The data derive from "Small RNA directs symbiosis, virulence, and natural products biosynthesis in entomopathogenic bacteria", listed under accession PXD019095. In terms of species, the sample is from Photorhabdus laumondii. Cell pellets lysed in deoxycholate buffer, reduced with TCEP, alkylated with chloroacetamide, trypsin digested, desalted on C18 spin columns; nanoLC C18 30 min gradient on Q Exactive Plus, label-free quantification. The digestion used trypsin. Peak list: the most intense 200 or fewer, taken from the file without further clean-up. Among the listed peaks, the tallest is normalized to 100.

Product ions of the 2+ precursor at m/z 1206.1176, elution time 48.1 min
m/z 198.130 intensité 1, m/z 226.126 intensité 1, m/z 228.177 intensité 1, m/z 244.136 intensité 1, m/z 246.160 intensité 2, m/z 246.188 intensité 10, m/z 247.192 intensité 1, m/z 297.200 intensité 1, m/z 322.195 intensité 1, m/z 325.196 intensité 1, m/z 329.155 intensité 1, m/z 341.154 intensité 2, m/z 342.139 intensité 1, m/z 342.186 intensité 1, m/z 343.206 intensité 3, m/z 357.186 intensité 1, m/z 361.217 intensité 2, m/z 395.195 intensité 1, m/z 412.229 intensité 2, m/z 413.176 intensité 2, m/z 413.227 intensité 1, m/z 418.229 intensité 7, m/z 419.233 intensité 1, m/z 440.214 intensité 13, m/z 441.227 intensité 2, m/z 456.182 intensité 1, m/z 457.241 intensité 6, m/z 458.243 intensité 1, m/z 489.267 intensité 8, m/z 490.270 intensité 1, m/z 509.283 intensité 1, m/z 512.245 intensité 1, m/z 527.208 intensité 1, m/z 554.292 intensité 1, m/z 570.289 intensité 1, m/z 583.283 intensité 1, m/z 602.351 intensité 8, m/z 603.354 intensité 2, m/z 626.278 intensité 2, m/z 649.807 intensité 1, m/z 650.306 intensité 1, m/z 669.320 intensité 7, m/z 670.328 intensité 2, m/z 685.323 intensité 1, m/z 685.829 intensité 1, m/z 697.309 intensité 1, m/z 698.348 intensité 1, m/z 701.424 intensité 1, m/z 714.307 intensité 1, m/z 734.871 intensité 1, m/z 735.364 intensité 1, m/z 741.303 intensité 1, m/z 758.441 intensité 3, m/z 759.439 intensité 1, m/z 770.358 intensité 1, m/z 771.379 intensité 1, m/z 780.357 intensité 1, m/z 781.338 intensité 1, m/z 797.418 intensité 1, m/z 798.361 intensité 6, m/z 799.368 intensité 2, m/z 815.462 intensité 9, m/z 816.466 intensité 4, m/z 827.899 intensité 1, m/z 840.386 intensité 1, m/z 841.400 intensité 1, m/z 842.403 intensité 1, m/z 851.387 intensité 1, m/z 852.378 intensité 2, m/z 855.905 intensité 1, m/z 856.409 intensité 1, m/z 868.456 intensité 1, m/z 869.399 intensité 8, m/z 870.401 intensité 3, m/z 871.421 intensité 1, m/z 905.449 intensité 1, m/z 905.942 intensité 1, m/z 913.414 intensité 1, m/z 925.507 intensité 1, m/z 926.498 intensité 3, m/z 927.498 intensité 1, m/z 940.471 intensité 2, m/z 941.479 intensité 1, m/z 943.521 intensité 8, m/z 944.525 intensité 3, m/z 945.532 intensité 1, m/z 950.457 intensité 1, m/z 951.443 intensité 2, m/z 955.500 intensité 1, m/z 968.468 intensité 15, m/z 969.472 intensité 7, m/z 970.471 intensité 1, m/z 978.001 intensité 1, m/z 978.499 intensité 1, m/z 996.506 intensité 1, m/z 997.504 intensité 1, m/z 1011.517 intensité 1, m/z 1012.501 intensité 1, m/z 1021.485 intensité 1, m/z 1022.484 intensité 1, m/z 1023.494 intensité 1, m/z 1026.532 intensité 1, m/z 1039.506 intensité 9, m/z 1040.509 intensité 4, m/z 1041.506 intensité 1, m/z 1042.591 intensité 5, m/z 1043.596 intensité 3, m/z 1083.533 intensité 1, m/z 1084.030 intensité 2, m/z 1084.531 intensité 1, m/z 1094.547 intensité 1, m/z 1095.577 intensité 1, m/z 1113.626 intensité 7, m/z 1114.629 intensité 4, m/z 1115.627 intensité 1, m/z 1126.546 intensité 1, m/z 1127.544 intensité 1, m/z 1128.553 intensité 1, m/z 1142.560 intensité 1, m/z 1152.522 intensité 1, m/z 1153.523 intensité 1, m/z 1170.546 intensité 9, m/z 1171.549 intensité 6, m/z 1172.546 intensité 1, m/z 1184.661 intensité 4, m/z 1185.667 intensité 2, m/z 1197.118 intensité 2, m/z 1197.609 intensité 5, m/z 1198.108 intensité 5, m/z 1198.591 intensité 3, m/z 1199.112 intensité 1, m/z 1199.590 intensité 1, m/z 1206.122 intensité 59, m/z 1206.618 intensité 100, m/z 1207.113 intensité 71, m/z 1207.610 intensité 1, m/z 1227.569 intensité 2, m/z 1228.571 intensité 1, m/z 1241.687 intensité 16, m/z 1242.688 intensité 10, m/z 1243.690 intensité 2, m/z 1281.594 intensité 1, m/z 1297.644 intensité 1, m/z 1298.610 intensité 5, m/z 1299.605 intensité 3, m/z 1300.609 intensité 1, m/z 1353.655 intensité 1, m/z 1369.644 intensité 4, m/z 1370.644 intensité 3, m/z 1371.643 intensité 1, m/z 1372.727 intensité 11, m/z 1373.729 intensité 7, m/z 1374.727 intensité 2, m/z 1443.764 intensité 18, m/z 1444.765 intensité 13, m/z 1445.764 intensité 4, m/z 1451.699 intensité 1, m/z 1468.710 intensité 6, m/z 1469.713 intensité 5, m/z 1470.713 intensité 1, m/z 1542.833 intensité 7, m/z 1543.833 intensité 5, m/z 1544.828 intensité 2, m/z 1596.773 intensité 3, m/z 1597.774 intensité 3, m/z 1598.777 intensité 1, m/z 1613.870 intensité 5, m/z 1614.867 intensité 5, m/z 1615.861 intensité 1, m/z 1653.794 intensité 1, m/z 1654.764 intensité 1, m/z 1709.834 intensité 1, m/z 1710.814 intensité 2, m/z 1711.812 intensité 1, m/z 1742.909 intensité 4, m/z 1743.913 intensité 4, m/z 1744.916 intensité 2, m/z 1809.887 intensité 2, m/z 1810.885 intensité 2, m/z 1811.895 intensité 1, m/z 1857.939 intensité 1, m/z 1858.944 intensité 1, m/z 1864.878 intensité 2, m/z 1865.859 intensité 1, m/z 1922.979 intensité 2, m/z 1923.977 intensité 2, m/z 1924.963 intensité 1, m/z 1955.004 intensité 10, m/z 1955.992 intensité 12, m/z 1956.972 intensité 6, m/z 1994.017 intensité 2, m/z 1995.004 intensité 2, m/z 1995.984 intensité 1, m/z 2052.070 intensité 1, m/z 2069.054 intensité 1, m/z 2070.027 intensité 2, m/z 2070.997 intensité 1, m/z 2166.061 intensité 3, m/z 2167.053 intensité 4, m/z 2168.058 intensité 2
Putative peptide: KDVNPDEAVAMGAAVQGGVLAGDVK, 0.99
Precursor mass error: +1.8 ppm
Cleavages seen: 20 of 24
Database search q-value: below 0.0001
Source protein: Chaperone protein DnaK (dnaK, Q7N8Y4)
Position in protein: 363-387
Observed mass: 2410.221 Da
Residues the ladder does not order: K1-V3, G22-D23, V24-K25
Fragment matches:
y4	418.23
y4 M+1	419.23
b4-NH3	440.21
b4	457.24
b4 M+1	458.24
y5	489.27
y5 M+1	490.27
b5	554.29
y6	602.35
y6 M+1	603.35
b13^2+	649.81
b13^2+ M+1	650.31
b6	669.32
b6 M+1	670.33
b14^2+	685.32
b14^2+ M+1	685.83
y7	701.42
y8	758.44
y8 M+1	759.44
a7	770.36
b7-H2O	780.36
b7-NH3	781.34
b7	798.36
b7 M+1	799.37
y9	815.46
y9 M+1	816.47
a8	841.40
b8-H2O	851.39
b8-NH3	852.38
b18^2+	855.91
b18^2+ M+1	856.41
b8	869.40
b8 M+1	870.40
b19^2+	905.45
b19^2+ M+1	905.94
y10-H2O	925.51
y10-NH3	926.50
y10-NH3 M+1	927.50
a9	940.47
a9 M+1	941.48
y10	943.52
y10 M+1	944.53
y10 M+2	945.53
b9-H2O	950.46
b9-NH3	951.44
b9	968.47
b9 M+1	969.47
b9 M+2	970.47
y21^2+	978.00
y21^2+ M+1	978.50
a10	1011.52
b10-NH3	1022.48
b10-NH3 M+1	1023.49
b10	1039.51
b10 M+1	1040.51
b10 M+2	1041.51
y11	1042.59
y11 M+1	1043.60
b23^2+	1083.53
b23^2+ M+1	1084.03
b23^2+ M+2	1084.53
y12	1113.63
y12 M+1	1114.63
y12 M+2	1115.63
a11	1142.56
b11-NH3	1153.52
b11	1170.55
b11 M+1	1171.55
b11 M+2	1172.55
y13	1184.66
y13 M+1	1185.67
precursor-H2O^2+	1197.12
precursor-NH3^2+	1197.61
precursor-NH3^2+ M+1	1198.11
precursor-NH3^2+ M+2	1198.59
precursor-NH3^2+ M+3	1199.11
a12	1199.59
precursor^2+	1206.12
precursor^2+ M+1	1206.62
precursor^2+ M+2	1207.11
precursor^2+ M+3	1207.61
b12	1227.57
b12 M+1	1228.57
y14	1241.69
y14 M+1	1242.69
y14 M+2	1243.69
b13	1298.61
b13 M+1	1299.61
b13 M+2	1300.61
b14	1369.64
b14 M+1	1370.64
b14 M+2	1371.64
y15	1372.73
y15 M+1	1373.73
y15 M+2	1374.73
y16	1443.76
y16 M+1	1444.77
y16 M+2	1445.76
b15-NH3	1451.70
b15	1468.71
b15 M+1	1469.71
b15 M+2	1470.71
y17	1542.83
y17 M+1	1543.83
y17 M+2	1544.83
b16	1596.77
b16 M+1	1597.77
b16 M+2	1598.78
y18	1613.87
y18 M+1	1614.87
y18 M+2	1615.86
b17	1653.79
b18	1710.81
b18 M+1	1711.81
y19	1742.91
y19 M+1	1743.91
y19 M+2	1744.92
b19	1809.89
b19 M+1	1810.89
b19 M+2	1811.90
y20	1857.94
y20 M+1	1858.94
b20	1922.98
b20 M+1	1923.98
b20 M+2	1924.96
y21	1955.00
y21 M+1	1955.99
y21 M+2	1956.97
b21	1994.02
b21 M+1	1995.00
b21 M+2	1995.98
y22	2069.05
y22 M+1	2070.03
y22 M+2	2071.00
b23	2166.06
b23 M+1	2167.05
b23 M+2	2168.06